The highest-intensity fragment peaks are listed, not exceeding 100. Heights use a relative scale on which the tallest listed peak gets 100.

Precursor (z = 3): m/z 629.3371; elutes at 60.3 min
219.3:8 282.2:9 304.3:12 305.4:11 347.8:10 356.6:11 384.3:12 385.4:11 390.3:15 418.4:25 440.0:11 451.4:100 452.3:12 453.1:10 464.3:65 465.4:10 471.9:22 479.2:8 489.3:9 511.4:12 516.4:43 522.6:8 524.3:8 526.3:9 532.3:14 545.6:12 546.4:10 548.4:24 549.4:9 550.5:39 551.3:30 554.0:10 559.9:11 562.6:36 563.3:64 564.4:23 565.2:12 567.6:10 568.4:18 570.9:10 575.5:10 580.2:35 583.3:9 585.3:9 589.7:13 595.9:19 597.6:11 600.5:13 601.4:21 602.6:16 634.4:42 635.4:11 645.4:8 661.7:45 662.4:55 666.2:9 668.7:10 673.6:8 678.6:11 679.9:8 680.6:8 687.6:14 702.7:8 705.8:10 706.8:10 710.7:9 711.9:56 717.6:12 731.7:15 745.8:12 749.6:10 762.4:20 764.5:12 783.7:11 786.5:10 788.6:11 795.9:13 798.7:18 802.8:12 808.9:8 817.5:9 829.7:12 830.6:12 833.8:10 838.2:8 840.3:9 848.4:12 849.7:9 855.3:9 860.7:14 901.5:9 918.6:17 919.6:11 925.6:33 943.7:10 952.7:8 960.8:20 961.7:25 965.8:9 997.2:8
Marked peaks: 304.3: y2 | 464.3: y3 | 563.3: y4 | 634.4: y5 | 762.4: y6 | 925.6: y7 | 418.4: b1 | 961.7: b6 | 662.4: b9++ | 711.9: b10++ | 830.6: b5-H2O | 465.4: y3 M+1 | 564.4: y4 M+1 | 635.4: y5 M+1
Matches:
1. [+304.2054]-LTLESLYQAVC[+57.0215]ER (prob. 0.99)
Formula: C75[13C]7H136N21[15N]O26S
Precursor error: -1.4 ppm
Bonds covered: 7 of 12
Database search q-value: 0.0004
Measured neutral mass: 1884.989 Da

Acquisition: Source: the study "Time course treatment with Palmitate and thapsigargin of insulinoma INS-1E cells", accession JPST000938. The analysed material came from Rattus rattus. Sample conditions: material: INS-1E insulinoma cells; strain: INS-1E. The protein sample was treated with trypsin for digestion. The mass spectrometer used was LTQ Orbitrap Velos, with CID as the fragmentation method. Low-resolution MS/MS; allow 0.5 m/z on fragment masses.